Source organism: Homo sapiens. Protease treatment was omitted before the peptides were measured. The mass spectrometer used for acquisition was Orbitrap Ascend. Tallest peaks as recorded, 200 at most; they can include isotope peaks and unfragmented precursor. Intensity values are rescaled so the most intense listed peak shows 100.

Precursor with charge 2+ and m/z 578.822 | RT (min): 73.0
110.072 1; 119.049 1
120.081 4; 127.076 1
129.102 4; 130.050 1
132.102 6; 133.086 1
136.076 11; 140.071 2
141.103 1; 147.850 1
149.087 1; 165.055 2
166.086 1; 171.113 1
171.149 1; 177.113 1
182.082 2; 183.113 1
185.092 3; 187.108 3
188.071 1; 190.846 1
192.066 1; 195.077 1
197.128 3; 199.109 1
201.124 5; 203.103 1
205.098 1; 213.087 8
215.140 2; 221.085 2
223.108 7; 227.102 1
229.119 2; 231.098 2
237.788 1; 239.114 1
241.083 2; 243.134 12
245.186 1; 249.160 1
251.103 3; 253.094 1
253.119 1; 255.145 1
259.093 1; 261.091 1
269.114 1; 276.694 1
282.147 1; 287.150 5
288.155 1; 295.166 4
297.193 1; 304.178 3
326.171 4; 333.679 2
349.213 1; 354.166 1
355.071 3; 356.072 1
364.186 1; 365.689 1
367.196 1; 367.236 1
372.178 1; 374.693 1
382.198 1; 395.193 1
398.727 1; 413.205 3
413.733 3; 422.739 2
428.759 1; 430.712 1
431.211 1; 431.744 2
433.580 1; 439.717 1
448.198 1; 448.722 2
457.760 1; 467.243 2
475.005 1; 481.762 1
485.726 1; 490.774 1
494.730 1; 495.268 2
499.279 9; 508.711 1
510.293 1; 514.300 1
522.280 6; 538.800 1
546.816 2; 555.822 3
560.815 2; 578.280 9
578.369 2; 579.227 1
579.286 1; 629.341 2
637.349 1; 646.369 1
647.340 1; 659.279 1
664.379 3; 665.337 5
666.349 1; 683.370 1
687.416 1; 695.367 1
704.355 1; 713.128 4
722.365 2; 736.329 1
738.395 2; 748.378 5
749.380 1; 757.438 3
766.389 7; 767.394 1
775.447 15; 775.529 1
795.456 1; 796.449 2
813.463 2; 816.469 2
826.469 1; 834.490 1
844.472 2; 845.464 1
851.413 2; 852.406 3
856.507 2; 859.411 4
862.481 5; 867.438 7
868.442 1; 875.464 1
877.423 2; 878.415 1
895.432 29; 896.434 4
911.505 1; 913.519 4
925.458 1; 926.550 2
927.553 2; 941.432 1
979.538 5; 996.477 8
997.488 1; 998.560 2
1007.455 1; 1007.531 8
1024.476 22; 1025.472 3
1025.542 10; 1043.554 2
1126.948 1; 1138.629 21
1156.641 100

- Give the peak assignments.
  m/z 132.10: y1 +L
m/z 295.17: y2 +Y
m/z 382.20: y3 +S
m/z 510.29: y4 +K
m/z 813.46: y6 +RF
m/z 926.55: y7 +I
m/z 514.30: y8(2+) +T
m/z 231.10: b2 +ET
m/z 775.45: b6
m/z 862.48: b7 +S
m/z 431.74: b7(2+)
m/z 1025.54: b8 +Y
m/z 364.19: y3-H2O
m/z 795.46: y6-H2O
m/z 213.09: b2-H2O
m/z 326.17: b3-H2O
m/z 629.34: b5-H2O
m/z 757.44: b6-H2O
m/z 844.47: b7-H2O
m/z 422.74: b7-H2O(2+)
m/z 1007.53: b8-H2O
m/z 203.10: a2
m/z 834.49: a7
m/z 1156.64: prec
m/z 120.08: imm F
m/z 136.08: imm Y
m/z 927.55: y7+i

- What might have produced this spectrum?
  ETIRFKSYL (99%)

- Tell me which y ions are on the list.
  y1, y2, y3, y4, y6, y7 and y8.

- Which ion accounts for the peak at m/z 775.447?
  The ion observed at m/z 775.447 is b6. It represents the first 6 residues (ETIRFK), charge 1+.